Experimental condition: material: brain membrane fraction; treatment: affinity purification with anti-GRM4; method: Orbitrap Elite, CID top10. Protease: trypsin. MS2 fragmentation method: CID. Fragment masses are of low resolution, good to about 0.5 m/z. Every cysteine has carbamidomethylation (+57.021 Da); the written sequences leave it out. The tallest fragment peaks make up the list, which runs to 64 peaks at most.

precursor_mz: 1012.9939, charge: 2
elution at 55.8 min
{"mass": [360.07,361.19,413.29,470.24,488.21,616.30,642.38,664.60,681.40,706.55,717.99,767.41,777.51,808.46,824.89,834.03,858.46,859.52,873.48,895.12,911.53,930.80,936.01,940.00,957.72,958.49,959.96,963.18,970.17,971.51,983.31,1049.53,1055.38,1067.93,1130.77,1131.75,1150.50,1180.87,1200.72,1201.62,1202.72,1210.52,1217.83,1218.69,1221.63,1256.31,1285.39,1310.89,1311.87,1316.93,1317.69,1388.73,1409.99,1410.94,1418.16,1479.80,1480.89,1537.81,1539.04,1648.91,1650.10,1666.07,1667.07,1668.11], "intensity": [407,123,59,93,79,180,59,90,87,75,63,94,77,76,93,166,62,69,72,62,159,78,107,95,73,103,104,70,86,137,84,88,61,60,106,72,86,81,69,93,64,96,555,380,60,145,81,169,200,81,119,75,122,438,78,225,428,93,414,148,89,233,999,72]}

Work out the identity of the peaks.
360.07: y3 +PDE | 488.21: y4 +Q | 616.30: y5 +Q | 873.48: y8 +GTV | 1130.77: y10 +EK | 1217.83: y11 +S | 1316.93: y12 +V | 1479.80: y13 +Y | 808.46: b7 | 1310.89: b12 | 1409.99: b13 +V | 1537.81: b14 +Q | 1666.07: b15 +Q | 470.24: y4-H2O | 1200.72: y11-NH3 | 1648.91: b15-NH3 | 361.19: y3 M+1 | 1131.75: y10 M+1 | 1218.69: y11 M+1

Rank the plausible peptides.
{"FLDGIYVSEKGTVQQPDE": "99%"}

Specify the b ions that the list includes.
b7, b12, b13, b14 and b15.

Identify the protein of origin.
Large ribosomal subunit protein uL6 (Rpl9, P17077, Rattus norvegicus), residues 175 to 192 (shared; other genes: 2).